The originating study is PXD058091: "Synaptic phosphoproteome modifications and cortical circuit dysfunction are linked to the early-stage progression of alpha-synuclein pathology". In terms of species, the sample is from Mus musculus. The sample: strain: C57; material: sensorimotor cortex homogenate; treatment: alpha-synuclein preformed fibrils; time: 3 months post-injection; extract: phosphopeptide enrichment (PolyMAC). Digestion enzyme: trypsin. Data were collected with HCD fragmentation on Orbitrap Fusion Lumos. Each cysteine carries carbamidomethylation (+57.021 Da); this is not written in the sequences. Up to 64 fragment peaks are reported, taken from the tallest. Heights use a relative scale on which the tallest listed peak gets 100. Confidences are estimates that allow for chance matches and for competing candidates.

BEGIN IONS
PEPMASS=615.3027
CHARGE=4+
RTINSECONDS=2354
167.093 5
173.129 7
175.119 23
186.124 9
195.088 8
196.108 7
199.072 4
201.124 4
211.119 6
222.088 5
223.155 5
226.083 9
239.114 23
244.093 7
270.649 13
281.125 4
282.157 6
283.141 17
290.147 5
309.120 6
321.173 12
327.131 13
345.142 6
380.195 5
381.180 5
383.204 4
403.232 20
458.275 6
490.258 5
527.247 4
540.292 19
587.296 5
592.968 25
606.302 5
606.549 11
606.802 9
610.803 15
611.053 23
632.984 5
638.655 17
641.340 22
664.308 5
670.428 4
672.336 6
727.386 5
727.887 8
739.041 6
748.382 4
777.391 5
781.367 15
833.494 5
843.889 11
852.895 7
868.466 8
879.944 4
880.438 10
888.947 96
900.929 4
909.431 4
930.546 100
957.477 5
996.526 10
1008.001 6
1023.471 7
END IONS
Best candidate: ENTVTHPERPWDQGGITHLDR (very high, 99%)
Mods: none
Formula: C105H160N34O35
Theoretical neutral mass: 2457.1785 Da
Precursor mass error: +1.3 ppm
Bond coverage: 13 of 20
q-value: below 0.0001
Neutral mass: 2457.182 Da
Order not shown by the fragments: E1-N2, P7-D12
Explained peaks: y15(2+) (888.95); y15(3+) (592.97); precursor-NH3(4+) (611.05); TH internal (239.11); y1 (175.12); y5 (641.34); y3 (403.23); y4 (540.29); y16(3+) (638.66); precursor-H2O(4+) (610.80); PERPWD internal (781.37); b3-H2O (327.13); y4(2+) (270.65); y5(2+) (321.17); b15-H2O(2+) (843.89); y15-NH3(2+) (880.44); y9 (996.53); b2-H2O (226.08); y8 (868.47); TV-CO internal (173.13); b2 (244.09); b15(2+) (852.90); y17(3+) (672.34); b3 (345.14); y19(3+) (739.04); y17(2+) (1008.00); TH-CO internal (211.12); y9-NH3(2+) (490.26); b7-H2O(2+) (381.18); b6-H2O (664.31); y16(2+) (957.48); y2 (290.15); TV internal (201.12); y15-H2O(2+) (879.94); PER internal (383.20); b5-H2O (527.25); b16-NH3(2+) (900.93); b16(2+) (909.43)